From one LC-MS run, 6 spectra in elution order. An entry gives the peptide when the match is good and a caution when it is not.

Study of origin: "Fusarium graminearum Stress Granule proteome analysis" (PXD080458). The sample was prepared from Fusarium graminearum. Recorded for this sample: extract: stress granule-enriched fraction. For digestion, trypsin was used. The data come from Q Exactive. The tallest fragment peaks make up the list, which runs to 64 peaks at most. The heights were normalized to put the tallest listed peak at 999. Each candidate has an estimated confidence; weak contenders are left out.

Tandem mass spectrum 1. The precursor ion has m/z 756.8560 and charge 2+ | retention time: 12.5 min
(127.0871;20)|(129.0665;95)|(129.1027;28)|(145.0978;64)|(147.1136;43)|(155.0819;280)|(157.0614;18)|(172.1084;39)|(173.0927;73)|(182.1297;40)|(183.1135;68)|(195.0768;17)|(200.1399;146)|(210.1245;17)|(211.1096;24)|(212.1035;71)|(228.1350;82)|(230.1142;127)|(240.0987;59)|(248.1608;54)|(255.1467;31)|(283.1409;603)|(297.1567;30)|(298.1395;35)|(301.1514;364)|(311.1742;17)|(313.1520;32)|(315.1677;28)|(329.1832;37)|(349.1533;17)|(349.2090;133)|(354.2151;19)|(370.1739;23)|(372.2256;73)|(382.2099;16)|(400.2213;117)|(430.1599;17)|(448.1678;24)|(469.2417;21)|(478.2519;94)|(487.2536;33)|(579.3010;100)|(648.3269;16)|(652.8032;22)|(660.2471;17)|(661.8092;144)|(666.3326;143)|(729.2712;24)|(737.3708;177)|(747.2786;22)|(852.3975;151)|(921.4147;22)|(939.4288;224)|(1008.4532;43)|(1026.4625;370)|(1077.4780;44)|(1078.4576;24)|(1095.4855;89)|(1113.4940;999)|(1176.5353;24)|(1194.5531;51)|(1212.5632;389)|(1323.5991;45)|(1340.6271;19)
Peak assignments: -
Putative peptide: unknown

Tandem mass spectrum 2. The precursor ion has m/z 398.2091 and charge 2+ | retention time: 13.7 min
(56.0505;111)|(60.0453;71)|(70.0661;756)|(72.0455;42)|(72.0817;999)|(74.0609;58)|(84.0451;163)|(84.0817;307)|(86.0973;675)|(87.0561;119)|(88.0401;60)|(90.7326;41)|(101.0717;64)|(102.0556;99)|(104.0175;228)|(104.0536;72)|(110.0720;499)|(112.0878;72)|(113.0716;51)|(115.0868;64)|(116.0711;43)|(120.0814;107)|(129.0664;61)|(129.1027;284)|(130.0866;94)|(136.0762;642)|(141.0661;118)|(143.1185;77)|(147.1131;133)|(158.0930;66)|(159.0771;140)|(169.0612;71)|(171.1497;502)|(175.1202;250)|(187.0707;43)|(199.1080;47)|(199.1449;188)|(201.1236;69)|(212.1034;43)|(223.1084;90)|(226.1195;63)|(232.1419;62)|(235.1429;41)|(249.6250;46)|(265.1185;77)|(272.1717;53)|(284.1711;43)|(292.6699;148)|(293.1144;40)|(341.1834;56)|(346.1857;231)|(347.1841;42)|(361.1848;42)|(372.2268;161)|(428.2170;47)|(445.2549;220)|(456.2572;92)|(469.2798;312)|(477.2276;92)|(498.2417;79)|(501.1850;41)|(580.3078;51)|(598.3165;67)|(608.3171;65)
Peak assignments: -
Putative peptide: not identified

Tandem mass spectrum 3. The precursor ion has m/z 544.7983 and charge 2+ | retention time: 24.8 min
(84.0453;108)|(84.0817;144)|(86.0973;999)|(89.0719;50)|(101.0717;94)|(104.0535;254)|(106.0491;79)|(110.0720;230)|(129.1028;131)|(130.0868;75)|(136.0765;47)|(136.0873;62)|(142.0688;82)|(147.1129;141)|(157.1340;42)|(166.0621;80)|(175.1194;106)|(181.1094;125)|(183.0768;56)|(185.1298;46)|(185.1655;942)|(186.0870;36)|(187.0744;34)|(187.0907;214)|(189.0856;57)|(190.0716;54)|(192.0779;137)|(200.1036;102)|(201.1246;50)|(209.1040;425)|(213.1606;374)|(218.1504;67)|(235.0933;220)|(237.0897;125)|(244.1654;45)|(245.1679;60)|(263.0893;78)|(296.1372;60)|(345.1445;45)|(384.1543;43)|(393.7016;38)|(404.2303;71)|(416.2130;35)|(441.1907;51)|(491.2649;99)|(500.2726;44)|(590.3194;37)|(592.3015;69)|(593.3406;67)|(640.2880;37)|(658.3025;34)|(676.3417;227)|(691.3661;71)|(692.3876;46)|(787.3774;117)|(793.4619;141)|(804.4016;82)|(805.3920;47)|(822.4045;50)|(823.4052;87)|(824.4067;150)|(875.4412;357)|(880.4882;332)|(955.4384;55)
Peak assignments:
- 147.1129: y1
- 218.1504: y2
- 404.2303: y3
- 491.2649: y4
- 676.3417: y6
- 804.4016: y7
- 875.4412: y8
- 213.1606: b2
- 129.1028: y1-H2O
- 130.0868: y1-NH3
- 201.1246: y2-NH3
- 787.3774: y7-NH3
- 393.7016: y7-H2O 2+
- 185.1655: a2
- 157.1340: internal IA-CO
- 185.1298: internal IA
- 186.0870: internal QG
- 200.1036: internal AQ
- 84.0453: immonium Q-NH3
- 84.0817: immonium K-NH3
- 86.0973: immonium L/I
- 101.0717: immonium Q
Putative peptide: VIAQGQSWAK selected as M+1 - 0.90
Molecular formula: C49H78N14O14; Explained intensity: 51%

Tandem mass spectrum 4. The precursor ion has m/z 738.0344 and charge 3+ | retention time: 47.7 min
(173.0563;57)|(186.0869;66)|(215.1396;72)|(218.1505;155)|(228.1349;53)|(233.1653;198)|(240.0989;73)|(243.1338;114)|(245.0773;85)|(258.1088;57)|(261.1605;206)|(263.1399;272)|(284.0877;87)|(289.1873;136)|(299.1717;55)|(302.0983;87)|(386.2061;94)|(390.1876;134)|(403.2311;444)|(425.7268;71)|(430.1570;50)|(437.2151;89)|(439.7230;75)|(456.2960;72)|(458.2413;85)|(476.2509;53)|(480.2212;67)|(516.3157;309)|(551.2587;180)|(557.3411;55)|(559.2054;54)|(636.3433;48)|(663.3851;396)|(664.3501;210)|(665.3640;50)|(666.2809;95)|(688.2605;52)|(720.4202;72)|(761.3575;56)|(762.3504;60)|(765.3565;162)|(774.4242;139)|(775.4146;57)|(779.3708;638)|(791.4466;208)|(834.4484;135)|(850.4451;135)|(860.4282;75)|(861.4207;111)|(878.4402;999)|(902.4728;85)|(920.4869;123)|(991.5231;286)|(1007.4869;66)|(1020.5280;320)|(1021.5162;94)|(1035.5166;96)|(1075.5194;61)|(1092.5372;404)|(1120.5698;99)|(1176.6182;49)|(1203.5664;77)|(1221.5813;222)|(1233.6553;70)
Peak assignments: -
Putative peptide: none found

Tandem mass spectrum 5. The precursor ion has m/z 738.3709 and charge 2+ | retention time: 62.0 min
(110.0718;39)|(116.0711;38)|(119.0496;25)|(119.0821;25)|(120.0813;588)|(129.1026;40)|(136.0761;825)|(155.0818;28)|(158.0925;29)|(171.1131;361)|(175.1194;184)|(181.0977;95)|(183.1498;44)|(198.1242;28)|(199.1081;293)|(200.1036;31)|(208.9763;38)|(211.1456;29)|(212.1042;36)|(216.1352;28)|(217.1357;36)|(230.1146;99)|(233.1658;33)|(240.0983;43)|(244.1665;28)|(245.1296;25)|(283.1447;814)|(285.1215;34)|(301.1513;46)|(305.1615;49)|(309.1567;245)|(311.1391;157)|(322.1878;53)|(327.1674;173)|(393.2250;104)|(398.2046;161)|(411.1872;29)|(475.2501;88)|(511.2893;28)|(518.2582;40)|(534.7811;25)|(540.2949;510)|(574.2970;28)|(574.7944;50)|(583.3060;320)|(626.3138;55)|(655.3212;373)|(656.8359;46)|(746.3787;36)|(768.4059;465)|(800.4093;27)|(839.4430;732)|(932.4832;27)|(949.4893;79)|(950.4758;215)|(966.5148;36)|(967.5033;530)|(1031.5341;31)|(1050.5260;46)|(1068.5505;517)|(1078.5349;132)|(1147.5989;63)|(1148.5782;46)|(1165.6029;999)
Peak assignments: -
Putative peptide: no peptide assigned

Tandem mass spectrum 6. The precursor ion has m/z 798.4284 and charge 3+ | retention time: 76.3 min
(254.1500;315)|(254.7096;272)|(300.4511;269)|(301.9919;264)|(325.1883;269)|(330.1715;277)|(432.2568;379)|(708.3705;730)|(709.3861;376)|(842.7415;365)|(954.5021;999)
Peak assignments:
- 432.2568: y4
- 708.3705: y6
- 954.5021: y8
- 254.1500: b3-H2O
- 325.1883: b4-H2O
Putative peptide: GITAPLVGAAAETSSLFVFESLGR - 0.60